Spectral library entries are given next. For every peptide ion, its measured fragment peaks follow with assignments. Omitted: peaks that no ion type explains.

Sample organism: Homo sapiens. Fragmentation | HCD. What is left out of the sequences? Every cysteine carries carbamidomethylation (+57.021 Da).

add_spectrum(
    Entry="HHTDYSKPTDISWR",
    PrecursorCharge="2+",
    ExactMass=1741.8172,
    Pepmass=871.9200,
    mz=[110.072,175.120,275.126,314.136,491.198,561.317,794.382,794.874,803.387,862.912,874.438,1252.643,1367.665,1468.707],
    rel=[0.345,0.092,1.000,0.139,0.123,0.455,0.302,0.104,0.540,0.449,0.431,0.362,0.163,0.889],
    assignment=["Imm-H","y1","b2","internal PTD","b4","y4","y13-H2O++","y13-NH3++","y13++","prec-H2O++","y7","y10","y11","y12"]
)
Certainty: secure

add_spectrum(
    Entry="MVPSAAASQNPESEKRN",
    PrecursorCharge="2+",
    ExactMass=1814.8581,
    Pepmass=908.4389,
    mz=[185.091,203.121,231.116,238.118,256.129,327.166,398.203,417.256,486.233,557.276,628.311,630.302,633.328,784.371,784.869,793.382,843.408,859.427,899.927,973.467,1101.520,1171.537,1188.565,1259.600,1330.630,1401.670,1585.754],
    rel=[0.022,0.103,0.070,0.050,0.061,0.115,0.061,0.043,0.014,0.017,0.049,0.016,0.023,0.081,0.097,1.000,0.016,0.225,0.019,0.127,0.055,0.016,0.163,0.154,0.102,0.036,0.092],
    assignment=["internal PS","a2","b2","internal PSA-H2O","internal PSA","internal PSAA","internal PSAAA","y3","b5","b6","b7","y11++","y5","y15-H2O++","y15-NH3++","y15++","b9","y7","prec-NH3++","y8","y9","y10-NH3","y10","y11","y12","y13","y15"]
)
Certainty: secure